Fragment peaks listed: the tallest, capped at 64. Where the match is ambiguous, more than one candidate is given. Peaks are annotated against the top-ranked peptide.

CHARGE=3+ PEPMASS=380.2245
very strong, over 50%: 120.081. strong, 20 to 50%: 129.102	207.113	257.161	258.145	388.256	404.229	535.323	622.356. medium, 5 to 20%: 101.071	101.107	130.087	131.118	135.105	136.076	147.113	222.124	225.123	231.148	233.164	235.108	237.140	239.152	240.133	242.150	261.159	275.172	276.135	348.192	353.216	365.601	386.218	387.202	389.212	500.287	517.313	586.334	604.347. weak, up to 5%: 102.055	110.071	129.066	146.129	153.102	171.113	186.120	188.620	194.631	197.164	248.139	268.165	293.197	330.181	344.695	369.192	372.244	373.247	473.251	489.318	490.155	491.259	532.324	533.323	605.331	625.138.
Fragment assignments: imm. Q at 101.071, a1+ at 101.107, b2-H2O++ at 120.081, y1-H2O+ at 129.102, y1-NH3+ at 130.087, y1+ at 147.113, y3-NH3++ at 186.120, y3++ at 194.631, int SF-CO at 207.113, int FL-CO at 233.164, int SF at 235.108, b2-H2O+ at 239.152, b2-NH3+ at 240.133, int LQ at 242.150, int QF-CO at 248.139, b2+ at 257.161, y2-NH3+ at 258.145, int FL at 261.159, y4++ at 268.165, y2+ at 275.172, int QF at 276.135, int FLS-H2O at 330.181, int FLS at 348.192, b3-H2O+ at 386.218, b3-NH3+ at 387.202, y3+ at 388.256, b3+ at 404.229, a4+ at 489.318, b4-NH3+ at 500.287, b4+ at 517.313, y4+ at 535.323, b5-H2O+ at 586.334, b5+ at 604.347, y5-NH3+ at 605.331, y5+ at 622.356
Rank 1: KQFLSFLQK (confident, 99%)
Mods: none
Molecular formula: C55H87N13O13
Theoretical neutral mass: 1137.6546 Da
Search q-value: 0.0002
Source protein: MIOREX complex component 9 (MRX9, Q07349)
Observed mass: 1137.652 Da

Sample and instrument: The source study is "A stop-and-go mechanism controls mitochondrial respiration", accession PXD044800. Sample source (organism): Saccharomyces cerevisiae. Digestion: trypsin. The peptides were measured on Orbitrap Exploris 480.